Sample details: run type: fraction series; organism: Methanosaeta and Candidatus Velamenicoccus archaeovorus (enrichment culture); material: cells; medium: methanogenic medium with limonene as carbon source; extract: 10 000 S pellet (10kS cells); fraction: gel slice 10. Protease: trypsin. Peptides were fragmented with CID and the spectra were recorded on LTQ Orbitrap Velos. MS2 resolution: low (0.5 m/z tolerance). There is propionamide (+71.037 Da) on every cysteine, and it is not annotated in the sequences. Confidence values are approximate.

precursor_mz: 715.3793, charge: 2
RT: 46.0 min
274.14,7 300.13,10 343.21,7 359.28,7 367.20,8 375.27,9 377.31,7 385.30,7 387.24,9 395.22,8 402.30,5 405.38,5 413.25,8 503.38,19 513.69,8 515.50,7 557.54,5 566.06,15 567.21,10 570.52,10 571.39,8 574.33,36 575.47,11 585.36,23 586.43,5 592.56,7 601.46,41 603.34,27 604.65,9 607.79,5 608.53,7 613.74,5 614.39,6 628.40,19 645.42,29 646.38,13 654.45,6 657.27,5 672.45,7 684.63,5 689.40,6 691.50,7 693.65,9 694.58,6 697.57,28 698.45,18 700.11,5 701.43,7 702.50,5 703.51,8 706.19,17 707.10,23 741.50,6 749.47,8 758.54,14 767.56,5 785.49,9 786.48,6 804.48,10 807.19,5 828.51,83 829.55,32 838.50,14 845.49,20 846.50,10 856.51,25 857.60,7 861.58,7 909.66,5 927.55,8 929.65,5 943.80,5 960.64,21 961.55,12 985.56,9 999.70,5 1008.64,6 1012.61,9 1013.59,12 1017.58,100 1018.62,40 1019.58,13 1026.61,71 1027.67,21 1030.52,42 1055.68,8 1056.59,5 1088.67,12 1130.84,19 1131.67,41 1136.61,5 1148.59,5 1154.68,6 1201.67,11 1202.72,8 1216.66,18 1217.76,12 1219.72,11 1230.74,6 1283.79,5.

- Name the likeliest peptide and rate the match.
  EVAIGDSLAAQVEK, firm

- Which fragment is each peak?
  * 300.13 = b3
* 375.27 = y3
* 385.30 = a4
* 395.22 = b4-H2O
* 413.25 = b4
* 503.38 = y4
* 566.06 = y11^2
* 574.33 = y5
* 575.47 = y5 iso1
* 585.36 = b6
* 586.43 = b6 iso1
* 601.46 = y12^2
* 628.40 = y6-NH3
* 645.42 = y6
* 646.38 = y6 iso1
* 654.45 = b7-H2O
* 672.45 = b7
* 741.50 = y7-NH3
* 758.54 = y7
* 785.49 = b8
* 786.48 = b8 iso1
* 828.51 = y8-NH3 or a9
* 838.50 = b9-H2O
* 845.49 = y8
* 846.50 = y8 iso1
* 856.51 = b9
* 857.60 = b9 iso1
* 927.55 = b10
* 960.64 = y9
* 961.55 = y9 iso1
* 1017.58 = y10
* 1018.62 = y10 iso1
* 1055.68 = b11
* 1056.59 = b11 iso1
* 1136.61 = b12-H2O
* 1154.68 = b12
* 1201.67 = y12
* 1202.72 = y12 iso1

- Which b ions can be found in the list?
  b3, b4, b6, b7, b8, b9, b10, b11 and b12.

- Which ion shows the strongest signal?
  m/z 1017.58 represents y10, namely the last 10 residues (GDSLAAQVEK), charge 1+.

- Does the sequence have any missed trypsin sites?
  None were missed.